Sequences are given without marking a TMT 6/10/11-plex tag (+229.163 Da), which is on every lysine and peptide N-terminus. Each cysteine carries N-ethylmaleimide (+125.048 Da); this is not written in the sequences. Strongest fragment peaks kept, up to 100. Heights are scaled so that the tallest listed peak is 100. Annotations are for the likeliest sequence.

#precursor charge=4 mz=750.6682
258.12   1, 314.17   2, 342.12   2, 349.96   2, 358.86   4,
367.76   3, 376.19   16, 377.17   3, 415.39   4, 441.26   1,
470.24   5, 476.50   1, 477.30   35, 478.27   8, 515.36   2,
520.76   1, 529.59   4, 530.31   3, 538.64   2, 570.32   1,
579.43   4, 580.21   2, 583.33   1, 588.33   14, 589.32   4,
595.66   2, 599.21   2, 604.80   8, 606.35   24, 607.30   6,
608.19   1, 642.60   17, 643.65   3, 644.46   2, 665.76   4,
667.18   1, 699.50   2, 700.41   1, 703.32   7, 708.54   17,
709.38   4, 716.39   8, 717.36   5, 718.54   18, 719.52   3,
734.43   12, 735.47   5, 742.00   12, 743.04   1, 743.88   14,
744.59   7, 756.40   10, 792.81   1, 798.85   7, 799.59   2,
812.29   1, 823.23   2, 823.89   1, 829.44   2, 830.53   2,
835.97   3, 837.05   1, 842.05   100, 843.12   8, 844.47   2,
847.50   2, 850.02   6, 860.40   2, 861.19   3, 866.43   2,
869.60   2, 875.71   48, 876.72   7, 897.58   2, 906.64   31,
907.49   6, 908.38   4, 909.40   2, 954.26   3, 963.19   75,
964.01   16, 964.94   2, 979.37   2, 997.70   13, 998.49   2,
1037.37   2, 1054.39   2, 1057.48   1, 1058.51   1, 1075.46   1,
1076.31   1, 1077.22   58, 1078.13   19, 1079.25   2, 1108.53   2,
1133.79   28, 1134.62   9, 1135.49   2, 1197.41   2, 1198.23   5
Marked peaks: 367.76 = y4++ | 376.19 = y1 | 377.17 = y1 M+1 | 477.30 = y2 | 478.27 = y2 M+1 | 515.36 = b3 | 579.43 = b6++ | 588.33 = y3-H2O | 606.35 = y3 | 607.30 = y3 M+1 | 708.54 = b8++ | 716.39 = y4-H2O | 734.43 = y4 | 735.47 = y4 M+1 | 743.88 = b9++ | 847.50 = y5 | 850.02 = b11++ | 906.64 = b12++ | 963.19 = b13++ | 1077.22 = b14++ | 1133.79 = b15++
First choice: GLDWVKEEAPDILCLQETK 0.99
Chemical formula: C127[13C]12H222N27[15N]3O40S
Precursor error: +4.8 ppm
Explained intensity: 45%
Backbone bonds with an ion: 12 of 18
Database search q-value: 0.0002
Observed mass: 2998.644 Da
Order not shown by the fragments: G1-D3, W4-K6, P10-D11

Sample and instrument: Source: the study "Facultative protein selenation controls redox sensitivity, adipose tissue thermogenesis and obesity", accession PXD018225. Organism: Mus musculus. Proteolysis was carried out with trypsin. Instrument and fragmentation method: LTQ Orbitrap Velos, CID. The fragment scans are low resolution (about ±0.5 m/z).